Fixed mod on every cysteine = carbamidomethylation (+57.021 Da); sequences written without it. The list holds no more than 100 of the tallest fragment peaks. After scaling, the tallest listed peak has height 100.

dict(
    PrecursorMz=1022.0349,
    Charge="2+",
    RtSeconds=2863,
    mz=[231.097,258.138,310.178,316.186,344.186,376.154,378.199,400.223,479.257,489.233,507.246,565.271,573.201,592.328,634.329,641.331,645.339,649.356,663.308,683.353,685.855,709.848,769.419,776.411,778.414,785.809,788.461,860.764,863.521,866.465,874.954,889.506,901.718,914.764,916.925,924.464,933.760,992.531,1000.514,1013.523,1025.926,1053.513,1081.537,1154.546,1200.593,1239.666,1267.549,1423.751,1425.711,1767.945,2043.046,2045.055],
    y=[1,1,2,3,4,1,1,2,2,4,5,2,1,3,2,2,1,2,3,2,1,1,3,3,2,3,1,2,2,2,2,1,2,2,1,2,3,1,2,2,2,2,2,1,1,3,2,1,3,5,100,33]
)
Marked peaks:
  310.178 y2
  378.199 b3
  489.233 b4-18
  507.246 b4
  634.329 y10^2
  776.411 b7
  874.954 y15-18^2
  889.506 b8
  924.464 y7
  1013.523 precursor-17^2
  1053.513 y8
  1154.546 y9
  1423.751 y12
  2043.046 precursor
First choice: YLTEIGVLTEELDEKYK
Posterior probability: 90%
Competing matches: n/a
Modifications: none
Formula: C93H147N19O32
Theoretical neutral mass: 2042.0460 Da
Bonds covered: 8 of 16
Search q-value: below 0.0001
Source protein: 2-oxoisovalerate dehydrogenase E1 component (SAMN05444388_110145, A0A1M5SUR1)
Position in protein: 276-292
Species: Flavobacterium johnsoniae

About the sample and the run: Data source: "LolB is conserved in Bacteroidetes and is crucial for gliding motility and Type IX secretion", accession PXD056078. Derived from Flavobacterium johnsoniae. Peptides were produced with trypsin as the protease. Tandem mass spectra were obtained on timsTOF Pro.